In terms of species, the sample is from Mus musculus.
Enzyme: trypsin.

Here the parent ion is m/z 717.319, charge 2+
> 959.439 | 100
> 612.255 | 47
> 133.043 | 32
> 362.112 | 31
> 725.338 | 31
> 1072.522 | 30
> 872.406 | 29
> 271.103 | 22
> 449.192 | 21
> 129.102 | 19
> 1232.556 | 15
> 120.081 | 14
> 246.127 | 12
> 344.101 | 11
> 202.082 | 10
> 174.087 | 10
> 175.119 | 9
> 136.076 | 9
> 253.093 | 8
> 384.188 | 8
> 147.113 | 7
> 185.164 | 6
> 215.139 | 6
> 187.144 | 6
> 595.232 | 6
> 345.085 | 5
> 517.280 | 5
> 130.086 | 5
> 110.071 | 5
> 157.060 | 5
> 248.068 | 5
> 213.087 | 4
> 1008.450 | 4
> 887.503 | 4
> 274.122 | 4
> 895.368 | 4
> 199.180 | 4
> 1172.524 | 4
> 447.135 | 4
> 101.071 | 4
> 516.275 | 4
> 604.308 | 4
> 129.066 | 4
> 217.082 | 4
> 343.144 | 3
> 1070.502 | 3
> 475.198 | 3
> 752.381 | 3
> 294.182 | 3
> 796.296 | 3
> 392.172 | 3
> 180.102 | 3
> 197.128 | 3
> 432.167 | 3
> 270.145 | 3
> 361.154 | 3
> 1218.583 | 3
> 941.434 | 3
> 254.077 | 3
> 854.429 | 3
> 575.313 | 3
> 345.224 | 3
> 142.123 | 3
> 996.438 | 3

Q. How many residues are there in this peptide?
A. A total of 12 residues.

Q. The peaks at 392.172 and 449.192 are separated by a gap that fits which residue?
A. The peaks are 57.020 apart, matching glycine (G) with residue mass 57.021.

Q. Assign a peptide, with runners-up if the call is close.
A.
1) NSC[+57.0215]ISFIYGGC[+57.0215]R (confident, 99%)

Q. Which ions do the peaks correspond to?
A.
  120.081 imm. F
  133.043 imm. C(cam)
  136.076 imm. Y
  174.087 a2
  175.119 y1
  202.082 b2
  246.127 internal-C[+57.0215]I-CO
  248.068 internal-SC[+57.0215]
  274.122 internal-C[+57.0215]I
  343.144 internal-SC[+57.0215]I-H2O
  344.101 b3-H2O
  345.085 b3-NH3
  361.154 internal-SC[+57.0215]I
  362.112 b3
  392.172 y3
  432.167 y4-NH3
  449.192 y4
  475.198 b4
  595.232 y5-NH3
  612.255 y5
  725.338 y6
  872.406 y7
  941.434 y8-H2O
  959.439 y8
  1072.522 y9
  1232.556 y10

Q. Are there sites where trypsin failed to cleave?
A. No missed cleavages.

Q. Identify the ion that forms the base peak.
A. Ion: y8. m/z: 959.439. Corresponds to the last 8 residues (SFIYGGCR), charge 1+.